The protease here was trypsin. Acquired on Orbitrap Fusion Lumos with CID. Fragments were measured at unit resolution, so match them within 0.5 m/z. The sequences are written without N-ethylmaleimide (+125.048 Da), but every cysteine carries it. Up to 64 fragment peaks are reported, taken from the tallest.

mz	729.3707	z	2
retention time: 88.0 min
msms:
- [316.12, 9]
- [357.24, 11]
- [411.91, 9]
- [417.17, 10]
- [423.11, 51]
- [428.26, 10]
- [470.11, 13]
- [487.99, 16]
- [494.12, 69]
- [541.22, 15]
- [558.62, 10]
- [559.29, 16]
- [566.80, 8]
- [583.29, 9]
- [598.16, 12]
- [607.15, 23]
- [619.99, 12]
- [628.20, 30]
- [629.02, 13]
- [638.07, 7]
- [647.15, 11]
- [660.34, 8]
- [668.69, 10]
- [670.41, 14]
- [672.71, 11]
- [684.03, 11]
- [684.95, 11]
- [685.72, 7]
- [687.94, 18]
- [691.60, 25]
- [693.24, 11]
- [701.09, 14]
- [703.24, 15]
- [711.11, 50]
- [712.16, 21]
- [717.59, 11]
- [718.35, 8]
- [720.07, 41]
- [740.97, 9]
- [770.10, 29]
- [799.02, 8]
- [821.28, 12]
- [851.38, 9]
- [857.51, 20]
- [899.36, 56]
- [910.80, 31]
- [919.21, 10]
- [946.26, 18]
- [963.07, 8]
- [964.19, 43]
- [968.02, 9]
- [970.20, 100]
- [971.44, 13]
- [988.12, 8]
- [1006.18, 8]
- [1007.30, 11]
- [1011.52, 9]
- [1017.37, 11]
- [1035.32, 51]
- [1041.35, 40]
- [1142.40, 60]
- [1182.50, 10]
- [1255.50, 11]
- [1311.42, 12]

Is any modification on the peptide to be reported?
None to report.

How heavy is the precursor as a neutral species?
Neutral mass: 1456.727 Da; formula: (m/z − 1.00728) × 2.

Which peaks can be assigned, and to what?
y3 = 423.11 | y4 = 494.12 | y5 = 607.15 | y6 = 770.10 | y7 = 899.36 | y8 = 970.20 | y9 = 1041.35 | y10 = 1142.40 | y11 = 1255.50 | y11^2+ = 628.20 | b3 = 316.12 | b4 = 417.17 | b5 = 487.99 | b6 = 559.29 | b8 = 851.38 | b9 = 964.19 | b10 = 1035.32 | b11 = 1182.50 | b12 = 1311.42 | b5-18 = 470.11 | b6-18 = 541.22 | b9-18 = 946.26 | b10-18 = 1017.37 | p-18^2+ = 720.07

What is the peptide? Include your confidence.
MALTAAEYLAFEK
How sure: 99%

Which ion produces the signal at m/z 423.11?
Ion y3 is the peak at m/z 423.11: the last 3 residues (FEK), charge 1+.

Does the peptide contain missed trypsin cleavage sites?
Zero missed sites.

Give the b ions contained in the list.
b3, b4, b5, b6, b8, b9, b10, b11 and b12.

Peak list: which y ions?
y3, y4, y5, y6, y7, y8, y9, y10 and y11.